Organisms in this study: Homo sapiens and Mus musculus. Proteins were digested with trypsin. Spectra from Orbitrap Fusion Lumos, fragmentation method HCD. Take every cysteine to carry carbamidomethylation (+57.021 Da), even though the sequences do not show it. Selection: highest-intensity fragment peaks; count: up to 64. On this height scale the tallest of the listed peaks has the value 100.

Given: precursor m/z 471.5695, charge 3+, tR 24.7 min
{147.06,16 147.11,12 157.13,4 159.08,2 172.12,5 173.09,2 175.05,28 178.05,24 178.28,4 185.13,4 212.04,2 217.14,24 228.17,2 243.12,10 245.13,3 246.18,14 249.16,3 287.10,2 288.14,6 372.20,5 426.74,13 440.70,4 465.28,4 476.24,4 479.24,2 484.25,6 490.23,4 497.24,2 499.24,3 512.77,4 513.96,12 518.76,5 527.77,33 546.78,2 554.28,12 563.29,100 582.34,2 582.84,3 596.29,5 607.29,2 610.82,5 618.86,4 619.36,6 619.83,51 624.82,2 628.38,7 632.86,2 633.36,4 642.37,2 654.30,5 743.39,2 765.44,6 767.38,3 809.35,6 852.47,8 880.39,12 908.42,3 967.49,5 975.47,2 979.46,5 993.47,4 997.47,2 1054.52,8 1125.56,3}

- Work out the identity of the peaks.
  147.11 → y1
246.18 → y2
628.38 → y5
765.44 → y6
852.47 → y7
426.74 → y7++
967.49 → y8
484.25 → y8++
1054.52 → y9
527.77 → y9++
1125.56 → y10
563.29 → y10++
619.83 → y11++
175.05 → b1
288.14 → b2
228.17 → y2-H2O
518.76 → y9-H2O++
554.28 → y10-H2O++
610.82 → y11-H2O++
147.06 → a1
157.13 → int IA-CO
159.08 → int AS
185.13 → int IA

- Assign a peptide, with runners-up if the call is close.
  [Carbamyl]-MIASDSHRPEVK
P(correct): 90%

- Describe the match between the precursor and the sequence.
  Taking 471.5699 as the calculated m/z, the error equals -0.8 ppm.

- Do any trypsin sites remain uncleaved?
  No site was missed.

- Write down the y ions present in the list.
  y1, y2, y5, y6, y7, y8, y9, y10 and y11.

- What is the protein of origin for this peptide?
  Bcl-2-associated transcription factor 1 (BCLAF1, Q9NYF8, Homo sapiens), residues 537 to 548; the same sequence is also encoded elsewhere (other genes: 1).